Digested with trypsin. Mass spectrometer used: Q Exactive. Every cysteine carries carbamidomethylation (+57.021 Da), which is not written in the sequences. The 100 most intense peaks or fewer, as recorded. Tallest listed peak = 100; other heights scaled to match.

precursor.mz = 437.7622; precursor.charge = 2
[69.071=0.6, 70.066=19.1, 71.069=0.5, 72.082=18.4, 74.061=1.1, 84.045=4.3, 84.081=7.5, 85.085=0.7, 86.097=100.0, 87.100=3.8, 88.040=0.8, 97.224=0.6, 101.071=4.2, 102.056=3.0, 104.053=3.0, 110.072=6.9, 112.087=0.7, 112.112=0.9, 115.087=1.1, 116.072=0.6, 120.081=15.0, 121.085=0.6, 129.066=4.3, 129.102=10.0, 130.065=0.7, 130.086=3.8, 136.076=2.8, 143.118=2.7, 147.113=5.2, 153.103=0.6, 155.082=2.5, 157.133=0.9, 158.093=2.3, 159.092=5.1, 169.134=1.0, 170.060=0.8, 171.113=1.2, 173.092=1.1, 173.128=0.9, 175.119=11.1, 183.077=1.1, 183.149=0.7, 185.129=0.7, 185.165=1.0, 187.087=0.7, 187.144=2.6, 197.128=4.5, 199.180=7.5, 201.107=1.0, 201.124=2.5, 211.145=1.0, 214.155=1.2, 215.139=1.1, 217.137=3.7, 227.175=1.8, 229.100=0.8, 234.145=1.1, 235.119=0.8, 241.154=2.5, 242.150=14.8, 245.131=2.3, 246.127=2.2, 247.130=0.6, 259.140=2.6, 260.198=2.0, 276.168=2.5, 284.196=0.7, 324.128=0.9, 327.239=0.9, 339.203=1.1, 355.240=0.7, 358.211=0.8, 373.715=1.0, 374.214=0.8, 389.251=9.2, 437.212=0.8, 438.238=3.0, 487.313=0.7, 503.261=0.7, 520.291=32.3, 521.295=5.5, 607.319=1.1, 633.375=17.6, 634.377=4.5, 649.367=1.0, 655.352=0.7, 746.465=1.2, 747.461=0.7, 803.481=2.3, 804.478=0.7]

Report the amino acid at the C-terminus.
Arginine (R)

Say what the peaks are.
| m/z | ion |
|---|---|
| 175.119 | y1 +R |
| 276.168 | y2 +T |
| 389.251 | y3 +L |
| 520.291 | y4 +M |
| 633.375 | y5 +I |
| 746.465 | y6 +L |
| 803.481 | y7 +G |
| 129.066 | b2 +AG |
| 242.150 | b3 +L |
| 158.093 | y1-NH3 |
| 259.140 | y2-NH3 |
| 503.261 | y4-NH3 |
| 101.071 | a2 |
| 214.155 | a3 |
| 143.118 | internal-GL-CO |
| 171.113 | internal-GL |
| 187.144 | internal-LT-CO |
| 197.128 | internal-LT-H2O |
| 199.180 | internal-LI-CO |
| 215.139 | internal-LT |
| 217.137 | internal-IM-CO |
| 227.175 | internal-LI |
| 245.131 | internal-IM |
| 284.196 | internal-GLI |
| 74.061 | immonium T |
| 86.097 | immonium L/I |
| 104.053 | immonium M |
| 112.087 | immonium R-NH3 |
| 87.100 | immonium L/I M+1 |
| 521.295 | y4 M+1 |
| 634.377 | y5 M+1 |
| 804.478 | y7 M+1 |

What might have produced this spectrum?
AGLIMLTR (99%)

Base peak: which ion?
Peak m/z 86.097 -> immonium L/I: the immonium ion of leucine or isoleucine.

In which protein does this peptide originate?
Oxidoreductase, short chain dehydrogenase/reductase family (MXAN_6879, Q1CX79), residues 159 to 166.

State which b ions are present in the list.
b2 and b3.